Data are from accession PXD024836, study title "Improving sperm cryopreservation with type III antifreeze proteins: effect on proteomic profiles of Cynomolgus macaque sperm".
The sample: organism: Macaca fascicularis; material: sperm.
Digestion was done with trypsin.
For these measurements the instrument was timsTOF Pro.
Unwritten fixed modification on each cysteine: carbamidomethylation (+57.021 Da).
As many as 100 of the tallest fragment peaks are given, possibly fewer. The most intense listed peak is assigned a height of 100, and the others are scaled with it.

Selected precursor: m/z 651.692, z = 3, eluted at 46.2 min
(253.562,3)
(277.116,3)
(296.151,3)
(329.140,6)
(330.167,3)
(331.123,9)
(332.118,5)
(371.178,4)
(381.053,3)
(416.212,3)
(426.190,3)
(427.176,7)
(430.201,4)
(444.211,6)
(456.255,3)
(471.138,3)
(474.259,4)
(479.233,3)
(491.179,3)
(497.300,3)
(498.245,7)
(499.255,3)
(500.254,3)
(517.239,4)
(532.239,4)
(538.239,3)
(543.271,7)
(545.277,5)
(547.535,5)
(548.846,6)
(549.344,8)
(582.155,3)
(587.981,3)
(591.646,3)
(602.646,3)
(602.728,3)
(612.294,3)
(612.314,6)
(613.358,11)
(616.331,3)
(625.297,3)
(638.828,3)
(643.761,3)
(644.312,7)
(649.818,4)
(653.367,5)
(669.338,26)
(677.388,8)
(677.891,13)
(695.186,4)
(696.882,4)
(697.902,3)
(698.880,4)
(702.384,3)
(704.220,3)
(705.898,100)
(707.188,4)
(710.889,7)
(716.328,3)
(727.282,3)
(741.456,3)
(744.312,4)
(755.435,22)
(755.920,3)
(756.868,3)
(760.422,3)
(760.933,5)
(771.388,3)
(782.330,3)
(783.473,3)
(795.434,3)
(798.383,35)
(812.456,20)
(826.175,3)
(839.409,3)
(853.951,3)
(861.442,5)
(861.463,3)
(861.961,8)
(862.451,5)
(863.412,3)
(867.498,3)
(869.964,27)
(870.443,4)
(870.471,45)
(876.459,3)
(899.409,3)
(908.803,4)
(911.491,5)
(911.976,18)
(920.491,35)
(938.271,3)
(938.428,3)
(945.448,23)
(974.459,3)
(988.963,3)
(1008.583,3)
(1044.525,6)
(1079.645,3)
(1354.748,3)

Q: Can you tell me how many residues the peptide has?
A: Its length is 17 residues.

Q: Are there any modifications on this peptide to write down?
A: No, none.

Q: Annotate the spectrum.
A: 783.473: y6; 548.846: y9^2+; 613.358: y10^2+; 677.388: y11^2+; 705.898: y12^2+; 755.435: y13^2+; 812.456: y14^2+; 869.964: y15^2+; 920.491: y16^2+; 330.167: b3; 444.211: b4; 543.271: b5; 653.367: y5-17; 867.498: y7-17; 1079.645: y9-17; 696.882: y12-18^2+; 861.463: y15-17^2+; 911.491: y16-18^2+; 911.976: y16-17^2+; 426.190: b4-18; 427.176: b4-17; 416.212: a4; 329.140: internal-DNV; 331.123: internal-TDN; 549.344: y9^2+ iso1; 870.471: y15^2+ iso1

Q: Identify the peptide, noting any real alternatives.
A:
#1 ITDNVGQEVITLERPLR: confident, 99%

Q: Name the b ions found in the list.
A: b3, b4 and b5.